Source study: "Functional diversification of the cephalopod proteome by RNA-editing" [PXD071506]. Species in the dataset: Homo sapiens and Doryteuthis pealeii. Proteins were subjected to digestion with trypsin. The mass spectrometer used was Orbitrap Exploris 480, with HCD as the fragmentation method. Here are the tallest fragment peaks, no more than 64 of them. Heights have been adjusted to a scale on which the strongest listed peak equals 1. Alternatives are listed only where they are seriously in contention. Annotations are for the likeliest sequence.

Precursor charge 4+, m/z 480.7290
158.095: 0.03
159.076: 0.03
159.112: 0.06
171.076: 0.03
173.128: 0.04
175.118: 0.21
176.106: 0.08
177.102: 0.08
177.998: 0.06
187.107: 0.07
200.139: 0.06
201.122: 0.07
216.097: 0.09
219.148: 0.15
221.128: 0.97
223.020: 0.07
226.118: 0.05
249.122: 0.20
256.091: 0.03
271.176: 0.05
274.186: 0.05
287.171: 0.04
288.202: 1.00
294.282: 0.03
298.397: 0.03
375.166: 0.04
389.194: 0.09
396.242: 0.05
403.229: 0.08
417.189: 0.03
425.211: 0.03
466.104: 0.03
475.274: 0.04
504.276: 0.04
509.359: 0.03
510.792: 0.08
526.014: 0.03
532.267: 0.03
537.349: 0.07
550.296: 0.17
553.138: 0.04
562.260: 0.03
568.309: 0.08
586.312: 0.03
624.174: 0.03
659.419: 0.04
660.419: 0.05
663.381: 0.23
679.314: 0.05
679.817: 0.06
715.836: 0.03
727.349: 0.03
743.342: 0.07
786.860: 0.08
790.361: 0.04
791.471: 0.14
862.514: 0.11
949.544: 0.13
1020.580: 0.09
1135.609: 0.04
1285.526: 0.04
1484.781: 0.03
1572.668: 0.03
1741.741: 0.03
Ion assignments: 175.118 [y1+ +R], 288.202 [y2+ +I], 403.229 [y3+ +D], 550.296 [y4+ +F], 663.381 [y5+ +L], 791.471 [y6+ +K], 396.242 [y6++], 862.514 [y7+ +A], 949.544 [y8+ +S], 475.274 [y8++], 1020.580 [y9+ +A], 510.792 [y9++], 1135.609 [y10+ +D], 568.309 [y10++], 679.314 [y11++ +C(+119.00)], 743.342 [y13++ +GA], 786.860 [y14++ +S], 249.122 [b2+ +TF], 271.176 [y2-NH3+], 221.128 [a2+], 159.076 [internal AS], 159.112 [internal VS-CO], 187.107 [internal VS], 200.139 [internal AK], 216.097 [internal SGA], 287.171 [internal SAK], 466.104 [internal GAC(+119.00)D], 504.276 [internal KLFD], 679.817 [y11++ isotope]
Rank 1: TFVSGAC(+119.00)DASAKLFDIR
Reliability: 0.90
Formula: C82H130N22O27S2
Precursor error: -2.5 ppm
Matched intensity: 73%
Cleavages seen: 14 of 16
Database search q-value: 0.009
From protein: Guanine nucleotide-binding protein subunit beta (Q6TQF6)